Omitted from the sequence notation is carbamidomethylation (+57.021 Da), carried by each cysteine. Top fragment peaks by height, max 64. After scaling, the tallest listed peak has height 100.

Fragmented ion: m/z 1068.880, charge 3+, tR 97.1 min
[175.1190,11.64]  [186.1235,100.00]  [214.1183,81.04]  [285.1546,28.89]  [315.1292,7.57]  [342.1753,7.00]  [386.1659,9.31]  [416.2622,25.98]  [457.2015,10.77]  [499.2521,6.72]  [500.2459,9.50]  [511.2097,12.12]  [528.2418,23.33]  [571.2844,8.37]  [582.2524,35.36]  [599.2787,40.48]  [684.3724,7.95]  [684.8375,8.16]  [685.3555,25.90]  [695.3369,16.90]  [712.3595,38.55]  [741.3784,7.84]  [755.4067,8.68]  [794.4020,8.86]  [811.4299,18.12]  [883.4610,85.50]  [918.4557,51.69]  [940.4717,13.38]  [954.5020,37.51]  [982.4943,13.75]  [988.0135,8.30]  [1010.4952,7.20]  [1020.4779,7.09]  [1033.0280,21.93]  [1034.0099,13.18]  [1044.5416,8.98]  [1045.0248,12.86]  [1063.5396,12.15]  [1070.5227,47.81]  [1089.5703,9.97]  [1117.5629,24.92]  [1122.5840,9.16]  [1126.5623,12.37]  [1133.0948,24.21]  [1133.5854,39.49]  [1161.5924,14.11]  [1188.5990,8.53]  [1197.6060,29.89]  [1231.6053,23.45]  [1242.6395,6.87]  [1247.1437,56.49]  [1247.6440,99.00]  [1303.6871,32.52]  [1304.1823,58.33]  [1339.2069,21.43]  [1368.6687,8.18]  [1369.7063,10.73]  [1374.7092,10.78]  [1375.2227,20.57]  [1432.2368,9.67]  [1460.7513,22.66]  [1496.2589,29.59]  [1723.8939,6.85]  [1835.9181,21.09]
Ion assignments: {"y1": 175.1190, "a2": 186.1235, "b2": 214.1183, "b3": 285.1546, "int. AGDA": 315.1292, "b4": 342.1753, "y3": 416.2622, "b5": 457.2015, "a6": 500.2459, "b6-NH3": 511.2097, "b6": 528.2418, "y5-NH3": 571.2844, "b7-NH3": 582.2524, "b7": 599.2787, "a8": 684.3724, "y12 2+": 684.8375, "y6": 685.3555, "b8-NH3": 695.3369, "b8": 712.3595, "y13 2+": 741.3784, "b9-NH3": 794.4020, "b9": 811.4299, "y8": 883.4610, "y17 2+": 918.4557, "b10": 940.4717, "y9": 954.5020, "y18 2+": 982.4943, "y19 2+": 1033.0280, "b21 2+": 1044.5416, "y20 2+": 1089.5703, "y10": 1117.5629, "b12-H2O": 1122.5840, "y21 2+": 1133.0948, "b23 2+": 1161.5924, "y22-H2O 2+": 1188.5990, "y22 2+": 1197.6060, "y11": 1231.6053, "y23 2+": 1247.1437, "y23 2+ isotope": 1247.6440, "y24 2+": 1303.6871, "y24 2+ isotope": 1304.1823, "y25 2+": 1339.2069, "y12": 1368.6687, "y26 2+": 1374.7092, "y26 2+ isotope": 1375.2227, "y27 2+": 1432.2368, "y28 2+": 1460.7513, "y29 2+": 1496.2589, "b18": 1723.8939, "y17": 1835.9181}
Candidate sequences:
* NVAGDAAIVESITKPGAEIHNYAPTPGDIQR, tentative
* NVAGDAAIVESITKPGAEIHNYAPTPGDLQR, tentative
Leucine and isoleucine cannot be told apart here.

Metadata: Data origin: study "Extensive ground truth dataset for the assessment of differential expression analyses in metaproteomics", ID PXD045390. Protease for the digest: trypsin. Setup: Orbitrap Exploris 480, HCD.